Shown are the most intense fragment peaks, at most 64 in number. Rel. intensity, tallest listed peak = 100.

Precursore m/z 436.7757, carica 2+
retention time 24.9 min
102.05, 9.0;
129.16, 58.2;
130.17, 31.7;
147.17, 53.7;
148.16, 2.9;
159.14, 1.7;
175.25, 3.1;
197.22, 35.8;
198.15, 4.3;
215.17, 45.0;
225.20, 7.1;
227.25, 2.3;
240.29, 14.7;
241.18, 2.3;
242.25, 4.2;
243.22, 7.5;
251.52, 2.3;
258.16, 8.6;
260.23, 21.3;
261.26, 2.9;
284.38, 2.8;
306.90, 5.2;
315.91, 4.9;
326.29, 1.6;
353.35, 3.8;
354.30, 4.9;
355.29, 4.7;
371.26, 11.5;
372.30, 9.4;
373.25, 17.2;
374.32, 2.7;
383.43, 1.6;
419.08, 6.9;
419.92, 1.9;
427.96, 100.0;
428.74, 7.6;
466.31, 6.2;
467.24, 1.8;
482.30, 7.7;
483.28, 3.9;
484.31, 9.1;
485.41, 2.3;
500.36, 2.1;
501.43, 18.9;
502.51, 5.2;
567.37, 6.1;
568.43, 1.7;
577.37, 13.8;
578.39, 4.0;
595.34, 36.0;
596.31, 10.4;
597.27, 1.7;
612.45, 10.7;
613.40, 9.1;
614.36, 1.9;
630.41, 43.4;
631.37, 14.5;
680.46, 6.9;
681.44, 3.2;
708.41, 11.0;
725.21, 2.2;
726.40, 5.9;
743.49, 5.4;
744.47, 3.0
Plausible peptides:
1. EIEKILK: 85%
PTMs: none
Explained intensity: 12%
Bond coverage: 2 of 6
Order taken from the database: E3-K7
What each peak is: y5 (630.41); b5-H2O (595.34); y5-NH3 (613.40); y6 (743.49)

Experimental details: Experimental condition: run type: standard. Fragmentation technique: HCD. Material: synthetic peptides.